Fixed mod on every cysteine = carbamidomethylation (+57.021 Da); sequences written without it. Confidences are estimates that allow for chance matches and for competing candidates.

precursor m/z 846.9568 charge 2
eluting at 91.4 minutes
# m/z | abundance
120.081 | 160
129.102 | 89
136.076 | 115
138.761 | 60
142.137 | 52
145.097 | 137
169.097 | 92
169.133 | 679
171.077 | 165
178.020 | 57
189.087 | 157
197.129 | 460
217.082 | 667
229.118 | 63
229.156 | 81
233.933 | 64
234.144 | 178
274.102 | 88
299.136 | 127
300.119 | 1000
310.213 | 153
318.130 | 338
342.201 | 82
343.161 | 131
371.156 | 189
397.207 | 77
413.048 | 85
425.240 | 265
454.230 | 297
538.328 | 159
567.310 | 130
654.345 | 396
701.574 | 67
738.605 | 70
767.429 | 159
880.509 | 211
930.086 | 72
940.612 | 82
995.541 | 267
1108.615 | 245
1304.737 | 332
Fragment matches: 234.144 (y2); 397.207 (y3); 454.230 (y4); 567.310 (y5); 654.345 (y6); 767.429 (y7); 880.509 (y8); 995.541 (y9); 1108.615 (y10); 1304.737 (y12); 217.082 (b2); 318.130 (b3); 129.102 (y1-H2O); 300.119 (b3-H2O); 371.156 (b4-H2O); 189.087 (a2); 169.097 (AP internal); 169.133 (PV-CO internal); 197.129 (PV internal); 229.118 (ID internal); 310.213 (PVI internal); 342.201 (IDL internal); 425.240 (PVID internal); 136.076 (Y immonium)
Match: TDTAPVIDLLSLGYSK - very strong, 99%
Formula: C76H125N17O26
Cleavages seen: 12 of 15
Protein match: ATP-dependent DNA helicase CHL1 (CHL1, A0A9P8SQA8)
Location: 941-956
Species: Aspergillus fumigatus
Precursor neutral mass: 1691.899 Da

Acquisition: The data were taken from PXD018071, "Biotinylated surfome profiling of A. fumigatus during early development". Biological source: Aspergillus fumigatus CEA10. Sample details: strain: CEA10; extract: SDS buffer extract. Digestion of the proteins employed trypsin. MS/MS acquired on Q Exactive HF.